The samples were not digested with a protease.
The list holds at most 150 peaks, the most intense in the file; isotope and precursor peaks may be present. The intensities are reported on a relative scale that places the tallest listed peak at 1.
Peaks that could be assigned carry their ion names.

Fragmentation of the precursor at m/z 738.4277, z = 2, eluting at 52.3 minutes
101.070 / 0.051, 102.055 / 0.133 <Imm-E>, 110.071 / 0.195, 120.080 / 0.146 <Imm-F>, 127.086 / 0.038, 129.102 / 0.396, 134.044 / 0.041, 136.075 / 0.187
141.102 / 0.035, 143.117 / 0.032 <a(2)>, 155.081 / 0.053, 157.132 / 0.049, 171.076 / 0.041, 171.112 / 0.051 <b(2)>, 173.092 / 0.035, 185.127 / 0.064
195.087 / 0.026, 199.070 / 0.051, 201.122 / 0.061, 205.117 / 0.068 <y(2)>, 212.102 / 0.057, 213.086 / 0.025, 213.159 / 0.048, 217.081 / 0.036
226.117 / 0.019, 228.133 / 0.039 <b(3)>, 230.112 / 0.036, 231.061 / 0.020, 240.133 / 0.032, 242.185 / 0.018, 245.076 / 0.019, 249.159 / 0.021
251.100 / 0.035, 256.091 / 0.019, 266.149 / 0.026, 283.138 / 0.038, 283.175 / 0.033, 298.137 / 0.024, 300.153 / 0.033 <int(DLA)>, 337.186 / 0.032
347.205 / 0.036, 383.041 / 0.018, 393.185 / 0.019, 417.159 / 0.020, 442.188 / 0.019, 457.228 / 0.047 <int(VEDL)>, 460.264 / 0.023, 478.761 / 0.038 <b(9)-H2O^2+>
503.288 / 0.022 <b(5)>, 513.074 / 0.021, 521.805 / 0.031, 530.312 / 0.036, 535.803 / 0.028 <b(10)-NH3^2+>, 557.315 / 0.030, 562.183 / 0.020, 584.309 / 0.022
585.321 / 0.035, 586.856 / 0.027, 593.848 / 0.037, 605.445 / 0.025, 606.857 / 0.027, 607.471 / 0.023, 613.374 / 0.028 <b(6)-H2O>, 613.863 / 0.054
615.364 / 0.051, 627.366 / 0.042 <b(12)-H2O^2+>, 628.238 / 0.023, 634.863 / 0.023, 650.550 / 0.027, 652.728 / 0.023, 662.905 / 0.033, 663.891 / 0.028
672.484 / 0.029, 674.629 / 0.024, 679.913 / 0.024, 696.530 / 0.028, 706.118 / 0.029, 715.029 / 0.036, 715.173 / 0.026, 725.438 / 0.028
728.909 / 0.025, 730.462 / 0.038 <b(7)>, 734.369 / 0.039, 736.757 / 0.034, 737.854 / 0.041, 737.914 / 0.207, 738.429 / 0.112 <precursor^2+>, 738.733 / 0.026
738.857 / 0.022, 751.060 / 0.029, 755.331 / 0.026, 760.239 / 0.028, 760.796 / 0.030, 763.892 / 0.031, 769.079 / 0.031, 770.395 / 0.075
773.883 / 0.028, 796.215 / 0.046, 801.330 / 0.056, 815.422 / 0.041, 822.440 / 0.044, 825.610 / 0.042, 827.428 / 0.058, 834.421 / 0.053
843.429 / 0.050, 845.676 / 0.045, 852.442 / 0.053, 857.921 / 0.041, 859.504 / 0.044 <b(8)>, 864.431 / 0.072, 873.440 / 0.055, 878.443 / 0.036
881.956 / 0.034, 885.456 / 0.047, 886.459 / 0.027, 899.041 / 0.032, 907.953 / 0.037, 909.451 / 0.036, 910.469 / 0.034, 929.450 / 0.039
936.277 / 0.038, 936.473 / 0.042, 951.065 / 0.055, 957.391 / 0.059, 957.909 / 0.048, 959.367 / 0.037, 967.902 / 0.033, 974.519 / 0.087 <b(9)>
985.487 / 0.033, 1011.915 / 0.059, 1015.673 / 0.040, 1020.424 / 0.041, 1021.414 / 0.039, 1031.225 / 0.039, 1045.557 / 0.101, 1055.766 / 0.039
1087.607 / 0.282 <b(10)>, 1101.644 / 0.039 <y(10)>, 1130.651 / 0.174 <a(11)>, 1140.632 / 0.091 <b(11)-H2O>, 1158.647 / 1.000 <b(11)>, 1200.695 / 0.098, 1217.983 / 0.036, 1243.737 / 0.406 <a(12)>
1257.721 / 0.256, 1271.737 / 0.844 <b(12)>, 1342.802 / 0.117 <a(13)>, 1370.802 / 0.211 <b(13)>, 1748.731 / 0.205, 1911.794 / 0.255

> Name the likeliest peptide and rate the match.
#1 IGGFKKVEDLALVS	99%

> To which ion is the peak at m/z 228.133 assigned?
m/z 228.133 is due to b(3), that is, the first 3 residues (IGG), charge 1+.

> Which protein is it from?
Endonuclease/exonuclease/phosphatase family domain-containing protein 1 (EEPD1, Q3MHJ7), residues 71 to 84.

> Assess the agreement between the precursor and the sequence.
Calc. m/z 738.4270, error +0.9 ppm.

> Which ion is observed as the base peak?
That peak, m/z 1158.647, is b(11): the first 11 residues (IGGFKKVEDLA), charge 1+.